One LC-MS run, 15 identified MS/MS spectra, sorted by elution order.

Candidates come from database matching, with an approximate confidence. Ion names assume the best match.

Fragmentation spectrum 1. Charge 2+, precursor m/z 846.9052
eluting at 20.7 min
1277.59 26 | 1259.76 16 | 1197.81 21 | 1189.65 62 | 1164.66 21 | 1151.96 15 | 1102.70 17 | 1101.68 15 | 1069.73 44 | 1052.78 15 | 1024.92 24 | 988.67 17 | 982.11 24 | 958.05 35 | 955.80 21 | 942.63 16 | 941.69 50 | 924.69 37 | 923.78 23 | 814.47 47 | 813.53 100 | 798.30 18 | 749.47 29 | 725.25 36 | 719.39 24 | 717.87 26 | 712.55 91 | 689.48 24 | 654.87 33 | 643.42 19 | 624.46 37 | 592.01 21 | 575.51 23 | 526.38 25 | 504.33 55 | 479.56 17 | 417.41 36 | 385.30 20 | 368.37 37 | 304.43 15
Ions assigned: y2 +ER = 304.43 | y3 +L = 417.41 | y4 +S = 504.33 | y5 +A = 575.51 | y6 +H = 712.55 | y7 +T = 813.53 | y8 +Q = 941.69 | y9 +Q = 1069.73 | y10 +Q = 1197.81 | b3 +[-17.0265]-QQQ = 368.37 | b5 +QQ = 624.46 | b10 = 1189.65 | y9-NH3 = 1052.78 | b9-NH3 = 1101.68 | b11-NH3 = 1259.76 | y7 13C = 814.47 | y8 13C = 942.63
Proposed peptides:
- [-17.0265]-QQQQQQQTHASLER (99%)
Mods: cyclisation to pyroglutamate on the N-terminus
Precursor mass error: -1.0 ppm
Bonds covered: 10 of 13
From protein: Polychaetoid, isoform O (pyd, A0A0B4K6Y7)
Position in protein: 1220-1233

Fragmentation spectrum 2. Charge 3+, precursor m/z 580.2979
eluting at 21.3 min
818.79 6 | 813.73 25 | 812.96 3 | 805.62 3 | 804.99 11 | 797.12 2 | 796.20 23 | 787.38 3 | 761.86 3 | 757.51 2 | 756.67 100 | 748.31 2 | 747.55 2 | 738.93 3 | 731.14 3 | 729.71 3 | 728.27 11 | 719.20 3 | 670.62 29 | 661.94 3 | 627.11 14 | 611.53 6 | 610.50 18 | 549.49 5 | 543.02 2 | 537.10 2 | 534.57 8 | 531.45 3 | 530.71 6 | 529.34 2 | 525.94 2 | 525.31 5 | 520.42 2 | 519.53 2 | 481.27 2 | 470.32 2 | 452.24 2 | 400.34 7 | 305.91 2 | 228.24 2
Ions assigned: y5 = 610.50 | y9++ = 534.57 | y11++ +NA = 627.11 | y13++ +DS = 728.27 | y14++ +G = 756.67 | y15++ +N = 813.73 | b2 +LN = 228.24 | b13++ or y12++ = 670.62 | y5 13C = 611.53
Proposed peptides:
- LNGDSNANTNKPLPQR (99%)
Mods: none
Precursor mass error: -2.3 ppm
Bonds covered: 6 of 15
From protein: Ataxin-2 homolog (Atx2, Q8SWR8)
Position in protein: 483-498

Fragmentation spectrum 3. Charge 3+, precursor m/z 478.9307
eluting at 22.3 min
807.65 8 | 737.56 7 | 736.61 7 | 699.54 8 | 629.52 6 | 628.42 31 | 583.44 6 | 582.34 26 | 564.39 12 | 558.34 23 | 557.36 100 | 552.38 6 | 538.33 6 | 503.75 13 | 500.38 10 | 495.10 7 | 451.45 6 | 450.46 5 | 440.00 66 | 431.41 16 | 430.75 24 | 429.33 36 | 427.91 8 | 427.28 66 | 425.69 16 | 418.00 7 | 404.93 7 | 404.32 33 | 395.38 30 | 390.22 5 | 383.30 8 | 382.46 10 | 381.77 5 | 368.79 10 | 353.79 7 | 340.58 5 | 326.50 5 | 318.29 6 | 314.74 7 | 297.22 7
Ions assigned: y4 = 429.33 | y5 +A = 500.38 | y6 +G = 557.36 | y7 +A = 628.42 | y7++ = 314.74 | y8 +A = 699.54 | y10++ +PG = 427.28 | b6 = 582.34 | b8 +PG = 736.61 | b8++ = 368.79 | b9 +A = 807.65 | b9++ = 404.32 | b10++ +A = 440.00 | b12++ +GA = 503.75 | b13++ +P = 552.38 | b6-H2O = 564.39 | b9-H2O++ = 395.38 | y6 13C = 558.34 | b6 13C = 583.44 | y7 13C = 629.52
Proposed peptides:
- LGRPGTPGAAGAPGQK (99%)
Mods: none
Precursor mass error: -2.5 ppm
Bonds covered: 7 of 15

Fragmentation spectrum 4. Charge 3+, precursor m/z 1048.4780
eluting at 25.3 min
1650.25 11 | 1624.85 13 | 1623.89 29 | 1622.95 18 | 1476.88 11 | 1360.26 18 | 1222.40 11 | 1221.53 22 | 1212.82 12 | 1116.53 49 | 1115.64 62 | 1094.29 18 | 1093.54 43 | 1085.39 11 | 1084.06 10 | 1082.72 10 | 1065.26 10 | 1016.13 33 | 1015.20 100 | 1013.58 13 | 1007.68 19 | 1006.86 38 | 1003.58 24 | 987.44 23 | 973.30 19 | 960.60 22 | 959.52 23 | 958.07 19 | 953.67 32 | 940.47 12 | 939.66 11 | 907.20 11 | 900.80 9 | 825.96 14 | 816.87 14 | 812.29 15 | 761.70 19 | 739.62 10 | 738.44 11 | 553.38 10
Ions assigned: y4 = 553.38 | y6 +GQ = 738.44 | y8 +SQ = 953.67 | y13++ = 761.70 | y18++ = 1015.20 | y21++ +QQR = 1221.53 | y24+++ +GGY = 907.20 | b9 = 959.52 | b10 +R = 1115.64 | b15 = 1622.95 | b15++ = 812.29 | b10 13C = 1116.53
Proposed peptides:
- [-17.0265]-QGQEGGYQQRPPGQQPNQTQSQGQYQSR (90%)
Mods: cyclisation to pyroglutamate on the N-terminus
Precursor mass error: -2.5 ppm
Bonds covered: 8 of 27
From protein: Protein argonaute-2 (AGO2, Q9VUQ5)
Position in protein: 357-384

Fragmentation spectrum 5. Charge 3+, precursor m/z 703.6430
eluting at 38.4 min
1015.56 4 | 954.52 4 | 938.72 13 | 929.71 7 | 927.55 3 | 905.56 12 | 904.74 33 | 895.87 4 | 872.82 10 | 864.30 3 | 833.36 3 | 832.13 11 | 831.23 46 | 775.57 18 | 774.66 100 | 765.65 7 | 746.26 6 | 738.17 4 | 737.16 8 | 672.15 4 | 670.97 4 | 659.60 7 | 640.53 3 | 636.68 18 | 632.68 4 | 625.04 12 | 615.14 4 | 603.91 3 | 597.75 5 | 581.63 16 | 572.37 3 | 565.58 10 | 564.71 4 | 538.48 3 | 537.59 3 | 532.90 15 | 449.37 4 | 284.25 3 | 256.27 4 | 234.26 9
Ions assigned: y2 +SK = 234.26 | y7 = 927.55 | y8++ +H = 532.90 | y9++ +P = 581.63 | y10++ +S = 625.04 | y13++ +GEI = 774.66 | y14++ +L = 831.23 | y15++ +M[+15.9949] = 904.74 | y16+++ +V = 636.68 | b4 = 449.37 | b16++ = 938.72 | b3-H2O = 284.25
Proposed peptides:
- DSVM[+15.9949]LGEISPHHDYYDSK (99%)
Mods: oxidation on M4
Precursor mass error: -4.0 ppm
Bonds covered: 9 of 17
From protein: Period circadian protein (per, P07663)
Position in protein: 588-605

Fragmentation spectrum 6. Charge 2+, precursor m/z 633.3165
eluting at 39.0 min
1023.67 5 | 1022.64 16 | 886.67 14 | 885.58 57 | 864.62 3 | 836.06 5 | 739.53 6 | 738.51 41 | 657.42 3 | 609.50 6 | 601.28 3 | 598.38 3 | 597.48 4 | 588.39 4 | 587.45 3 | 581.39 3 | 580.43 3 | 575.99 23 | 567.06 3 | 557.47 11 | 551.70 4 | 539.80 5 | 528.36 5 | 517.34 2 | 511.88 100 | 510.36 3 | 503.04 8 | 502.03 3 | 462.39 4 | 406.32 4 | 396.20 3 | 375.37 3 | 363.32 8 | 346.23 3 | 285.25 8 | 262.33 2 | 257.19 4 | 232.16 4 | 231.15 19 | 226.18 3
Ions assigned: y3 +SLR = 375.37 | y4 +S = 462.39 | y5 +F = 609.50 | y6 +E = 738.51 | y7 +F = 885.58 | y8 +H = 1022.64 | y8++ = 511.88 | y9++ +K = 575.99 | b4 = 528.36 | b5 +E = 657.42 | y8-H2O++ = 503.04 | b2-H2O = 226.18 | b3-H2O = 363.32 | b4-H2O = 510.36 | y6 13C = 739.53 | y7 13C = 886.67 | y8 13C = 1023.67
Proposed peptides:
- DKHFEFSSLR (99%)
Mods: none
Precursor mass error: -1.3 ppm
Bonds covered: 7 of 9
From protein: histone acetyltransferase (nej, M9MS40)
Position in protein: 2307-2316

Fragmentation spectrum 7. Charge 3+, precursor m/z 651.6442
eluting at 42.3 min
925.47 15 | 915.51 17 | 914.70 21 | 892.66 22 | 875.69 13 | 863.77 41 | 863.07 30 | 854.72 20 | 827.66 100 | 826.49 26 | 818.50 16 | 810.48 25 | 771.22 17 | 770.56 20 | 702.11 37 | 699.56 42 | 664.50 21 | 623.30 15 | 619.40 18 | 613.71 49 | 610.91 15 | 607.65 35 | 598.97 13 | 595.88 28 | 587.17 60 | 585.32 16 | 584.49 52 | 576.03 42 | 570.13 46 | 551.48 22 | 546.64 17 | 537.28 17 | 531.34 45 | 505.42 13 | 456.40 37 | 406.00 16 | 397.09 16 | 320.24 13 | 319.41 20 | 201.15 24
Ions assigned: y3 +GSR = 319.41 | y4 +H = 456.40 | y5 +Q = 584.49 | y6 +D = 699.56 | y8 +SQ = 914.70 | y9++ +F = 531.34 | y10++ +E = 595.88 | y12++ +IV = 702.11 | y13++ +H = 770.56 | y15++ +AN = 863.07 | y15+++ = 576.03 | y16+++ +L = 613.71 | b5 = 551.48 | b6 +I = 664.50 | b8 +VE = 892.66 | y7 or y14++ = 827.66 | y5 13C = 585.32
Proposed peptides:
- DLANHIVEFSQDQHGSR (99%)
Mods: none
Precursor mass error: -1.5 ppm
Bonds covered: 12 of 16
From protein: Maternal protein pumilio (pum, P25822)
Position in protein: 1111-1127

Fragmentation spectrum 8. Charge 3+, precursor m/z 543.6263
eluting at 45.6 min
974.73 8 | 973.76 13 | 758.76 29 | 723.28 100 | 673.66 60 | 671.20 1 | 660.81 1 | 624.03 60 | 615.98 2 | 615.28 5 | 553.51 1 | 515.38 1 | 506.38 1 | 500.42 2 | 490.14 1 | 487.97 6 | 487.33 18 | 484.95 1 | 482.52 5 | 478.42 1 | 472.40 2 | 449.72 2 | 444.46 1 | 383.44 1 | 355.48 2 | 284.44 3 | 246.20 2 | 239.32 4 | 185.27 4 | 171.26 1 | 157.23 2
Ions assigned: y8 = 973.76 | y8++ = 487.33 | y10++ +C[+57.0215]I = 624.03 | y11++ +V = 673.66 | y11+++ = 449.72 | y12++ +V = 723.28 | y12+++ = 482.52 | y13++ +A = 758.76 | b2 +IA = 185.27 | b3 +V = 284.44 | y8 13C = 974.73
Proposed peptides:
- IAVVC[+57.0215]IPSEDELKR (90%)
Mods: carbamidomethylation on C5
Precursor mass error: -2.0 ppm
Bonds covered: 5 of 13

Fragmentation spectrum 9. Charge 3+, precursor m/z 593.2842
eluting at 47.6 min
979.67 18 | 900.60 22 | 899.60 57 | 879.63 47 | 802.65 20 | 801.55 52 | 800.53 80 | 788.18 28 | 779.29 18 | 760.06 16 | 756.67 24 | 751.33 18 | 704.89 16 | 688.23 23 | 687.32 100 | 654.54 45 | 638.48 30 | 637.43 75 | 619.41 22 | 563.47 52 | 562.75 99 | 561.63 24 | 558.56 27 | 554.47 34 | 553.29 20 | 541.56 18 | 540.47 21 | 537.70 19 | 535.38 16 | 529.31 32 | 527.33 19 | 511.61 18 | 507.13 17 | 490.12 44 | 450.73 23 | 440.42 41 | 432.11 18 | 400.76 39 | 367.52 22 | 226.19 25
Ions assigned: y4 = 527.33 | y5 +C[+57.0215] = 687.32 | y6 +L = 800.53 | y6++ = 400.76 | y7 +V = 899.60 | y9++ +PQ = 562.75 | b4 = 540.47 | b5 +N = 654.54 | b7 +PQ = 879.63 | b7++ = 440.42 | b8++ +V = 490.12 | b12++ = 788.18 | b5-NH3 = 637.43 | b9-H2O++ = 537.70 | y3 or b6-H2O++ = 367.52 | b5-NH3 13C = 638.48 | y5 13C = 688.23 | y6 13C = 801.55 | y7 13C = 900.60
Proposed peptides:
- KYTFNPQVLC[+57.0215]C[+57.0215]YGK (99%)
Mods: carbamidomethylation on C10 and carbamidomethylation on C11
Precursor mass error: -1.1 ppm
Bonds covered: 7 of 13
From protein: histone acetyltransferase (nej, M9MS40)
Position in protein: 1821-1834

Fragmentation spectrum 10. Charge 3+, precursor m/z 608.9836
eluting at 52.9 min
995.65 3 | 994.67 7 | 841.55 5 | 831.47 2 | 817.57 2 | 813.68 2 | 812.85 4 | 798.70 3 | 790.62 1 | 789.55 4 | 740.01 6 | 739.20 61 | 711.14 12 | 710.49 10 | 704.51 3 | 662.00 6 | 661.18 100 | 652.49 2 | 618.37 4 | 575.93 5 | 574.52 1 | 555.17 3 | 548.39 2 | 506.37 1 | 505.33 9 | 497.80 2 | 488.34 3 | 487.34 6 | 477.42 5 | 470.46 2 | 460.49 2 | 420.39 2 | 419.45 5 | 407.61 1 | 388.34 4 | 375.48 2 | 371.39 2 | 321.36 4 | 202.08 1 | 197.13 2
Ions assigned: y3 +PFR = 419.45 | y4 +E = 548.39 | y8 = 994.67 | y8++ = 497.80 | y9++ +R = 575.93 | y11++ +IG = 661.18 | y12++ +V = 710.49 | y13++ +G = 739.20 | y14++ +F = 812.85 | b6 = 505.33 | b7 +I = 618.37 | b9 +GR = 831.47 | b5-H2O = 388.34 | y3 13C = 420.39 | b6 13C = 506.37 | y8 13C = 995.65
Proposed peptides:
- SGGFGVIGRPVSYEPFR (99%)
Mods: none
Precursor mass error: -1.6 ppm
Bonds covered: 9 of 16
From protein: Period circadian protein (per, P07663)
Position in protein: 323-339

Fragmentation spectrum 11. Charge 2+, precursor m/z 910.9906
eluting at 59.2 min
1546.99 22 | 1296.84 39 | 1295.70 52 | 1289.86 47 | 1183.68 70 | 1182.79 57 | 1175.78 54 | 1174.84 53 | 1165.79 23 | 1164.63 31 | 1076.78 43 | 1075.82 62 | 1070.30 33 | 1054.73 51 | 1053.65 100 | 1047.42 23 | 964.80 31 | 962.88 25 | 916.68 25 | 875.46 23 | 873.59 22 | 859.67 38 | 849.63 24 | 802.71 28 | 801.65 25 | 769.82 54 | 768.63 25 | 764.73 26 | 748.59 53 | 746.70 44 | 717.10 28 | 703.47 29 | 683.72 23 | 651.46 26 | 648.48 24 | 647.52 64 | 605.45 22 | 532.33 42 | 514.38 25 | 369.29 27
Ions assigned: y4 = 532.33 | y5 +D = 647.52 | y6 +V = 746.70 | y7 +L = 859.67 | y8 +G = 916.68 | y9 +H = 1053.65 | y10 +E = 1182.79 | y11 +I = 1295.70 | y13++ +EI = 769.82 | y15++ +LV = 875.46 | b7 = 768.63 | b9 +HG = 962.88 | b10 +L = 1075.82 | b11 +V = 1174.84 | b12 +D = 1289.86 | b14 +EQ = 1546.99 | y4-H2O = 514.38 | y5 13C = 648.48 | y9 13C = 1054.73 | b10 13C = 1076.78 | y11 13C = 1296.84
Proposed peptides:
- ALVEIIEHGLVDEQQK (99%)
Mods: none
Precursor mass error: -0.7 ppm
Bonds covered: 11 of 15

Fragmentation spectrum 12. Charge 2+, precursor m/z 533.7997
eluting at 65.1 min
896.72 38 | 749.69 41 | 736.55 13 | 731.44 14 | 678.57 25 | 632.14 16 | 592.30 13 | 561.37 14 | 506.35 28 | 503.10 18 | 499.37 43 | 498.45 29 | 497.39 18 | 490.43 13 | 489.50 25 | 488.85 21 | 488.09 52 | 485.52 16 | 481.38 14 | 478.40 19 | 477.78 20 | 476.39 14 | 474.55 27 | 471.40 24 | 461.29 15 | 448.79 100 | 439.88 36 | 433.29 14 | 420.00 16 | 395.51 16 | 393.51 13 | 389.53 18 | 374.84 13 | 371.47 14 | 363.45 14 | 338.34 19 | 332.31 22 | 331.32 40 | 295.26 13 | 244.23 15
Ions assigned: y2 +PK = 244.23 | y3 +S = 331.32 | y4 +F = 478.40 | y6 +SL = 678.57 | y7 +A = 749.69 | y8 +F = 896.72 | y8++ = 448.79 | b4 = 389.53 | b5 +S = 476.39 | b7 +LF = 736.55 | b4-H2O = 371.47
Proposed peptides:
- GIFASLFSPK (99%)
Mods: none
Precursor mass error: -1.0 ppm
Bonds covered: 7 of 9
From protein: G patch domain-containing protein 1 homolog (CG8833, Q9VUA0)
Position in protein: 770-779

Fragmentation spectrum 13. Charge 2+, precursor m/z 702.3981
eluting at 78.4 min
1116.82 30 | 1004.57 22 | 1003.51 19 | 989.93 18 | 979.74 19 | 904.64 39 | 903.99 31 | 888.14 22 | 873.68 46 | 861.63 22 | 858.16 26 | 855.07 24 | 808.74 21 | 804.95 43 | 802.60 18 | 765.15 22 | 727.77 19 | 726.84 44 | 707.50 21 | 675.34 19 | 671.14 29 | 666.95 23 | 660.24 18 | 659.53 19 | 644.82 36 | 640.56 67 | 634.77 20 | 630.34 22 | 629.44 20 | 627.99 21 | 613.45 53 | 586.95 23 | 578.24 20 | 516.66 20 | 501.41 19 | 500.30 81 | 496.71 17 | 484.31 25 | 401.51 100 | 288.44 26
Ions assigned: y2 +LR = 288.44 | y3 +I = 401.51 | y4 +V = 500.30 | y5 +L = 613.45 | y6 +L = 726.84 | y7 +F = 873.68 | b8 = 904.64 | b9 +V = 1003.51 | b10 +I = 1116.82 | y4 13C = 501.41 | y6 13C = 727.77
Proposed peptides:
- DVNSDFLLVILR (99%)
Mods: none
Precursor mass error: -0.3 ppm
Bonds covered: 6 of 11
From protein: Dosage compensation regulator mle (mle, P24785)
Position in protein: 513-524

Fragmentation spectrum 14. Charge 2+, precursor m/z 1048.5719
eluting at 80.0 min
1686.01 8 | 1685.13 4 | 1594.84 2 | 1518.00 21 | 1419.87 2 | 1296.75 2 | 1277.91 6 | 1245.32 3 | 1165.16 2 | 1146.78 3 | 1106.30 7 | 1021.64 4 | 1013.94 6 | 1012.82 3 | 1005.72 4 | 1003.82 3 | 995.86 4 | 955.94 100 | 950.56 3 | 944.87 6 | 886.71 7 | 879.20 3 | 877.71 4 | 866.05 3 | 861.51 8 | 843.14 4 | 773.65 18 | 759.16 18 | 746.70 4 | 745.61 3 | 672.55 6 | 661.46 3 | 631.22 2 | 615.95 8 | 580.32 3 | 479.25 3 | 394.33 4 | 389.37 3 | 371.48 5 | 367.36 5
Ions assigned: y3 +ITR = 389.37 | y6 +GIL = 672.55 | y7 +T = 773.65 | y8 +L = 886.71 | y11 +LDY = 1277.91 | y13 +AA = 1419.87 | y14++ +P = 759.16 | y16 +PA = 1685.13 | y16++ = 843.14 | y19++ +PGA = 955.94 | b7 = 580.32 | b17 = 1594.84 | y3-H2O = 371.48 | y10-H2O = 1146.78 | b5-H2O = 394.33
Proposed peptides:
- GEPGAPAPAALDYLTGILITR (99%)
Mods: none
Precursor mass error: -1.0 ppm
Bonds covered: 10 of 20

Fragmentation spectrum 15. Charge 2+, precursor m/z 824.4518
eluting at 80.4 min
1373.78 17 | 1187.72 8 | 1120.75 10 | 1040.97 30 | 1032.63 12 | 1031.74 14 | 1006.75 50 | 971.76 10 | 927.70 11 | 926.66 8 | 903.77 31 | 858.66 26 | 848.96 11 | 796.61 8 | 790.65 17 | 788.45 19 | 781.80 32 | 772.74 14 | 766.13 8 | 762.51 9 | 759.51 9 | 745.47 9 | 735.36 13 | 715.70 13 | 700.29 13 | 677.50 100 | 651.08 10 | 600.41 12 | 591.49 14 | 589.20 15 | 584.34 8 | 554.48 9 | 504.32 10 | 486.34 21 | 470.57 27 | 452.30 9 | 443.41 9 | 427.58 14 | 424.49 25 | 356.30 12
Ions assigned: y6 = 677.50 | y7 +L = 790.65 | y8 +L = 903.77 | y9 +Q = 1031.74 | b4 = 504.32 | b6 +LQ = 745.47 | b7 +L = 858.66 | b8 +L = 971.76 | b4-H2O = 486.34 | b5-NH3 = 600.41
Proposed peptides:
- FQDLLQLLSQVESK (90%)
Mods: none
Precursor mass error: +0.7 ppm
Bonds covered: 5 of 13
From protein: Rough deal protein (rod, O96695)
Position in protein: 434-447

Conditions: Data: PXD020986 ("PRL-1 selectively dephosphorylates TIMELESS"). Taxonomy: Drosophila melanogaster. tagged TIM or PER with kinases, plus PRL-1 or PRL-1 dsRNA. Sample conditions: strain: S2; material: cells, immunoprecipitated gel band. The digesting enzyme was trypsin. Fragmentation: CID; instrument: LTQ Orbitrap Elite. Fragment masses are of low resolution, good to about 0.5 m/z.